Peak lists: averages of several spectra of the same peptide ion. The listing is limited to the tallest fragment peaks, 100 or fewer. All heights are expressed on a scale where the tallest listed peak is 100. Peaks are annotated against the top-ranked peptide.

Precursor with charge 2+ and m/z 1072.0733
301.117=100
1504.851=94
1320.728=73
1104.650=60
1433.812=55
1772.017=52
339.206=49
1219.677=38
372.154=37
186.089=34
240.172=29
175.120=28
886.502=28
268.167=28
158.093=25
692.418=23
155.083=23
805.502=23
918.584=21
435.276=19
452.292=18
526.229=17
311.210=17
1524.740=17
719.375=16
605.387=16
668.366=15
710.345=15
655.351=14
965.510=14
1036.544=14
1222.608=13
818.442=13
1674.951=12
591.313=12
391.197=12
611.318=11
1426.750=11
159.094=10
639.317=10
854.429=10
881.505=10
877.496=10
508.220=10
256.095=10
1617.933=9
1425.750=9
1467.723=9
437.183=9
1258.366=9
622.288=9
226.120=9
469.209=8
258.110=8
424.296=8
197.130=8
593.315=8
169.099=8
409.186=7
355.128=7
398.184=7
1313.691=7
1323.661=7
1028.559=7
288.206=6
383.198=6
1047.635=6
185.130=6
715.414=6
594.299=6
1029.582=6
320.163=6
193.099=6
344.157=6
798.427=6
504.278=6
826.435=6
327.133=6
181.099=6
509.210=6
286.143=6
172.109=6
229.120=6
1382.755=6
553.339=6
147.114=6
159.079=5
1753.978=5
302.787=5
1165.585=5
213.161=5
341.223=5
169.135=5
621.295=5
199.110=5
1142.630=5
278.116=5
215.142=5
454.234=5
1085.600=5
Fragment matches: y1 = 175.120, y2 = 288.206, y3 = 435.276, y5 = 605.387, y6 = 692.418, y7 = 805.502, y8 = 918.584, y9 = 1047.635, y10 = 1104.650, y11 = 1219.677, y12 = 1320.728, y13 = 1433.812, y14 = 1504.851, y15 = 1617.933, y16 = 1674.951, y17 = 1772.017, y17^2 = 886.502, b2 = 186.089, b3 = 301.117, b4 = 372.154, b5 = 469.209, b6 = 526.229, b7 = 639.317, b8 = 710.345, y17-H2O = 1753.978, y17-H2O^2 = 877.496, b6-H2O = 508.220, a2 = 158.093, a4 = 344.157, a7 = 611.318, internal-PG = 155.083, internal-AP = 169.099, internal-IA = 185.130, internal-LT-H2O = 197.130, internal-LT = 215.142, internal-APG = 226.120, internal-ADA = 258.110, internal-PGI = 268.167, internal-APGI = 339.206, internal-PGIAL = 452.292, internal-PGIALT = 553.339
Assignment: (cam)-GADAPGIALTDGEILSGIFLR
Reliability: firm, 98%
Mods: carbamidomethylation on the N-terminus; Monoisotopic mass: 2142.1321 Da; Intensity explained: 67%; Bonds covered: 18 of 20; Species: Escherichia coli

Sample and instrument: The biological source of the sample is Escherichia coli. The spectra were recorded with HCD fragmentation.